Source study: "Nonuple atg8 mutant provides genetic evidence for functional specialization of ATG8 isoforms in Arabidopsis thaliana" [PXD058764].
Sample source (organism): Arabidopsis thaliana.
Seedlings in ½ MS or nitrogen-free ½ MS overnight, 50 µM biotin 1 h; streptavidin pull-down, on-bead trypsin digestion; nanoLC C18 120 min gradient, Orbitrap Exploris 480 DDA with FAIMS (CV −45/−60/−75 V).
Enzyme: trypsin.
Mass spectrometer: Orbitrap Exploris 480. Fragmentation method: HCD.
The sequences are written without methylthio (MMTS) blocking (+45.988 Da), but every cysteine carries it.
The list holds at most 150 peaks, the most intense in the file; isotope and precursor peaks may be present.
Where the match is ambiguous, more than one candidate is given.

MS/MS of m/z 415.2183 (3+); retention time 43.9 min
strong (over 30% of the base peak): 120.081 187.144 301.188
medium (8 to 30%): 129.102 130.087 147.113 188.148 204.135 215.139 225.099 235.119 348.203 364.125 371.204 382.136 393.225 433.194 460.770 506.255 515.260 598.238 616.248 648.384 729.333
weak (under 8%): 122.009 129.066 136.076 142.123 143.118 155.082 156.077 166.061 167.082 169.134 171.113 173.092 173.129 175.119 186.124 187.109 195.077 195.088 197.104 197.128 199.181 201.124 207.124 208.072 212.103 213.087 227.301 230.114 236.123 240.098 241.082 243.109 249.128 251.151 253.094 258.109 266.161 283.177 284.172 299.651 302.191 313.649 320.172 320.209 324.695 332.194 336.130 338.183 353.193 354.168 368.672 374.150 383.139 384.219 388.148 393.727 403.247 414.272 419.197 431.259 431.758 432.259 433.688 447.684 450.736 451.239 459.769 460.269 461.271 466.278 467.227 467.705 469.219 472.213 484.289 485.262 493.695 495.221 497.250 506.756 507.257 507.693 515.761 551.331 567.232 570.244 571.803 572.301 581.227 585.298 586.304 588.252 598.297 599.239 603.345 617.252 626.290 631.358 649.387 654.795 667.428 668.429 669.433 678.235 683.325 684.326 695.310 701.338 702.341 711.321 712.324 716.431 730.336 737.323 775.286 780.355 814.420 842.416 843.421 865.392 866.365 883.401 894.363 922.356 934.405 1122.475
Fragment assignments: 147.113 = y1 | 204.135 = y2 | 301.188 = y3 | 551.331 = y5 | 648.384 = y6 | 324.695 = y6²⁺ | 393.225 = y7²⁺ | 450.736 = y8²⁺ | 515.260 = y9²⁺ | 571.803 = y10²⁺ | 215.139 = b2 | 129.102 = y1-H2O | 130.087 = y1-NH3 | 186.124 = y2-H2O | 187.109 = y2-NH3 | 283.177 = y3-H2O | 631.358 = y6-NH3 | 506.255 = y9-H2O²⁺ | 197.128 = b2-H2O | 187.144 = a2 | 348.203 = PHL internal | 364.125 = EDH-H2O internal | 382.136 = EDH internal | 485.262 = HPHL internal | 495.221 = IEDH internal | 188.148 = a2 isotope | 302.191 = y3 isotope | 383.139 = EDH internal isotope | 393.727 = y7²⁺ isotope | 451.239 = y8²⁺ isotope | 506.756 = y9-H2O²⁺ isotope | 507.257 = y9-H2O²⁺ 2nd isotope | 515.761 = y9²⁺ isotope | 572.301 = y10²⁺ isotope | 649.387 = y6 isotope
Proposed peptide: TIEDHPHLPGK
Probability correct: 0.99
Alternatives: none found
Elemental formula: C55H86N16O17 | Bonds covered: 9 of 10 | Observed mass: 1242.633 Da | Residues whose order the peaks leave open: H7-L8